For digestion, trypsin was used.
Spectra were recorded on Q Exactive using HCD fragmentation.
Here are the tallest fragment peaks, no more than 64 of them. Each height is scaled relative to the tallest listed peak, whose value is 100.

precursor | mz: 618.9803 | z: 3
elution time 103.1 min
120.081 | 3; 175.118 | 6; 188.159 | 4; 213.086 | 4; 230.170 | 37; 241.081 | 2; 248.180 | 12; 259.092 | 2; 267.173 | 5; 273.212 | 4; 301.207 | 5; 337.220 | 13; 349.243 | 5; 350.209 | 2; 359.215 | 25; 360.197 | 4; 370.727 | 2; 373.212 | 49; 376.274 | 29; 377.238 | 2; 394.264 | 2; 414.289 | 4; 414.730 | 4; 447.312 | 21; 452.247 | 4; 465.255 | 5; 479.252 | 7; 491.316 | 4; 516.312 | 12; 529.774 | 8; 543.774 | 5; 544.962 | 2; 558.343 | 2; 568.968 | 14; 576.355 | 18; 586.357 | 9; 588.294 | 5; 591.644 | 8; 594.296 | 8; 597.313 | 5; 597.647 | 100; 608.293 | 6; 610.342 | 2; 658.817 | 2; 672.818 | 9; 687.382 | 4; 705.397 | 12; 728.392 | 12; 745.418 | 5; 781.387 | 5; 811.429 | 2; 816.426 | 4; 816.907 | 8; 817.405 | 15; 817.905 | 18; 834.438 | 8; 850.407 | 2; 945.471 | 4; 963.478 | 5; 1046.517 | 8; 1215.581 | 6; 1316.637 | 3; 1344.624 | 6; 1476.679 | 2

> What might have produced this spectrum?
[+229.1629]-FRPDM[+15.9949]EEEEAK[+229.1629], 0.99

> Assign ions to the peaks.
120.081: imm F; 230.170: whole tag; 267.173: b2^2+; 349.243: a1; 373.212: b4^2+; 376.274: y1; 377.238: b1; 447.312: y2; 516.312: b2-NH3; 558.343: y3-H2O; 576.355: y3; 597.647: prec-CH4SO^3+; 687.382: y4-H2O; 705.397: y4; 728.392: b4-NH3; 745.418: b4; 816.426: y5-H2O; 817.405: y5-NH3; 834.438: y5; 945.471: y6-H2O; 963.478: y6; 1046.517: y7-CH4SO; 1215.581: b8-CH4SO; 1344.624: b9-CH4SO

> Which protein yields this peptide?
Proteasome subunit beta type-7 (PSMB7, Q99436), residues 185 to 195.

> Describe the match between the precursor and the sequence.
The deviation from the calculated m/z of 618.9818 is -2.4 ppm.